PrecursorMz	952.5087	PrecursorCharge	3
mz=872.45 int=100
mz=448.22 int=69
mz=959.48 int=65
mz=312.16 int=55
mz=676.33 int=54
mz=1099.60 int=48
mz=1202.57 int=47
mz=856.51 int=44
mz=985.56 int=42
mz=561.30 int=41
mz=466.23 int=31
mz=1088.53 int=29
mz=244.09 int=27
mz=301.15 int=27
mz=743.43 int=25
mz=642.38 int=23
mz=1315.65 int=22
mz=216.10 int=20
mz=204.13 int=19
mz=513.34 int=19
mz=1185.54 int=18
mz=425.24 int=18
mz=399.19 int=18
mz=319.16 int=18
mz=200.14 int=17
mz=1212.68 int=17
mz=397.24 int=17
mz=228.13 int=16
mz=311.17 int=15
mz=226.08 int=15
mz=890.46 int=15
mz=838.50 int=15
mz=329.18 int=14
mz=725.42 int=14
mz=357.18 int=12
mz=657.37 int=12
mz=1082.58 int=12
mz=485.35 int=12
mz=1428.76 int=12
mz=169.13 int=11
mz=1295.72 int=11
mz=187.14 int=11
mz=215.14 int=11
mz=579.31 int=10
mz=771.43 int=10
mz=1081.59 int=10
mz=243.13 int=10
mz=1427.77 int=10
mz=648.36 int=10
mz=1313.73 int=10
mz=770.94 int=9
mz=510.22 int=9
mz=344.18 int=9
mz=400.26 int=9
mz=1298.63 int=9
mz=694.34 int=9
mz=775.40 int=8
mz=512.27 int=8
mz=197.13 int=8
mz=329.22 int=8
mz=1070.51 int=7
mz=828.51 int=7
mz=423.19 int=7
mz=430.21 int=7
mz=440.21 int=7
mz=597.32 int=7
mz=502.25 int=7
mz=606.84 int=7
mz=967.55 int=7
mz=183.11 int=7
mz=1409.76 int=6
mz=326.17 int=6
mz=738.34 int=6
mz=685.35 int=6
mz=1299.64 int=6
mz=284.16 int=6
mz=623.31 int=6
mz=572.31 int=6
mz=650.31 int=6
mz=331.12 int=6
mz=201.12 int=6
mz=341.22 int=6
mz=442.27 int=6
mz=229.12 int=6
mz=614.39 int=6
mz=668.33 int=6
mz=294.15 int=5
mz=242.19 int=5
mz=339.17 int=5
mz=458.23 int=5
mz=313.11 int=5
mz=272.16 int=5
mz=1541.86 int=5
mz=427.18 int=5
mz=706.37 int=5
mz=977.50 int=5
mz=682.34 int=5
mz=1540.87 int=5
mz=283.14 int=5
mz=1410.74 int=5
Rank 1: KLSALETIENLTNLLNESPVDIFN(-nh3)GK, 75%
Ion assignments: y8 872.45, y4 448.22, y9 959.48, internal-PVD 312.16, y6 676.33, b10 1099.60, y11 1202.57, b8 856.51, b9 985.56, y5 561.30, y10 1088.53, internal-EN 244.09, y3 301.15, b7 743.43, b6 642.38, y12 1315.65, y4-NH3^2 216.10, y2 204.13, b5 513.34, y11-NH3 1185.54, internal-PVDI 425.24, internal-SPVD 399.19, internal-NL-CO 200.14, b11 1212.68, internal-NL 228.13, internal-NLT-H2O 311.17, internal-EN-H2O 226.08, b8-H2O 838.50, internal-NLT 329.18, b7-H2O 725.42, internal-IEN 357.18, b12^2 657.37, b10-NH3 1082.58, a5 485.35, internal-PV-CO 169.13, b12-H2O 1295.72, internal-TI-CO 187.14, internal-TI 215.14, b14^2 M+1 771.43, b10-H2O 1081.59, internal-LE 243.13, b13 1427.77, b12-H2O^2 648.36, b12 1313.73, b14^2 770.94, internal-LET 344.18, b4 400.26, y12-NH3 1298.63, y7 775.40, internal-PV 197.13, b3 329.22, y10-H2O 1070.51, a8 828.51, y4-H2O 430.21, b11^2 606.84, b9-H2O 967.55, internal-LS-H2O 183.11, b13-H2O 1409.76, internal-LET-H2O 326.17, internal-SPV 284.16, internal-PVDIF 572.31, internal-NES 331.12, internal-LS 201.12, internal-NLL 341.22, internal-LTNL 442.27, internal-DI 229.12, a6 614.39, b2 242.19, internal-IEN-H2O 339.17, internal-TIEN 458.23, internal-NES-H2O 313.11, internal-LSA 272.16, b14 M+1 1541.86, b14 1540.87, y3-H2O 283.14, b13-NH3 1410.74

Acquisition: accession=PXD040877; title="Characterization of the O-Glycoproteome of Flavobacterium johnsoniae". The sample material stems from Flavobacterium johnsoniae UW101. The sample: strain: UW101; extract: SDS-PAGE gel bands, trypsin digest. Digest: trypsin. Instrument | Orbitrap Fusion Lumos.